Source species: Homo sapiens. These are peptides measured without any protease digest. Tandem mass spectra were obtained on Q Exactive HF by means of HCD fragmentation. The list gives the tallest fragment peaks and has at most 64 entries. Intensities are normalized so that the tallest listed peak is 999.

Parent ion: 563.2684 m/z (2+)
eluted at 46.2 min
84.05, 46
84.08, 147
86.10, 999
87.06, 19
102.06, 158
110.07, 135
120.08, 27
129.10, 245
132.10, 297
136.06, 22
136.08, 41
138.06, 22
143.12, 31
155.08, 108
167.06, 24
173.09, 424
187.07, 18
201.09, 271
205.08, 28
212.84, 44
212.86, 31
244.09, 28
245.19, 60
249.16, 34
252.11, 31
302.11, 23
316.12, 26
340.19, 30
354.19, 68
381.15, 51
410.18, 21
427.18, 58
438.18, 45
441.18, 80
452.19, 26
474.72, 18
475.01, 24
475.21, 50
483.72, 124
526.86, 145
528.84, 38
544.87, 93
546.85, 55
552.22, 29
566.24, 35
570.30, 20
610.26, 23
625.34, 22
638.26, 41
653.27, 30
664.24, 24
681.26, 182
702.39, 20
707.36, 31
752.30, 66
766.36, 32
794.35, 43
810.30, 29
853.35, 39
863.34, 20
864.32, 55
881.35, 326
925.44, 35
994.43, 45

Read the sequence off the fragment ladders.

Precursor neutral mass is 1124.522 Da (m/z 563.2684, charge state 2+).

The y ladder begins at 19.018 (water plus a proton) and is read from the C-terminus:
y1 132.10: +113.08 = L/I
y2 245.19: +113.09 = L/I
y ion 625.34: +380.15 = an unresolved gap
y ion 925.44: +300.10 = an unresolved gap
The last y ion falls 200.09 short of MH+, which corresponds to a gap, perhaps A + E

We read the b series from the N-terminus, starting from a proton (1.007):
b2 201.09: +200.08 = a gap, perhaps A + E
b3 316.12: +115.03 = D
b ion 638.26: +322.14 = an unresolved gap
b ion 752.30: +114.04 = N
b ion 881.35: +129.05 = E
b ion 994.43: +113.08 = L/I
How far from the last b ion to MH+ minus water? 113.09 = L/I

The complement of y 625.34 lies 185.08 from b 316.12: a gap, perhaps A + N, or G + Q
The complement of y 625.34 lies 137.06 from b 638.26: H

Putting the steps together: [200.08 Da]D[185.08 Da]HNELL. This is not a full sequence. Leu and Ile weigh the same, so both are written L.

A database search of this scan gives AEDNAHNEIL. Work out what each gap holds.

200.08: AE, 200.080 by calculation
185.08: NA, 185.080 by calculation
Calculated mass 1124.510 Da; observed 1124.522 Da.

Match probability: 0.99
Identified fragments:
Imm-E-H2O	84.05
Imm-L/I	86.10
Imm-N	87.06
Imm-E	102.06
Imm-H	110.07
y1	132.10
a2	173.09
b2	201.09
internal NE	244.09
y2	245.19
internal HN	252.11
b3	316.12
internal HNE	381.15
internal DNAH	438.18
b8++	441.18
internal AHNE	452.19
a6	610.26
y5	625.34
b6	638.26
b7	752.30
a8	853.35
b8-H2O	863.34
b8-NH3	864.32
b8	881.35
y8	925.44
b9	994.43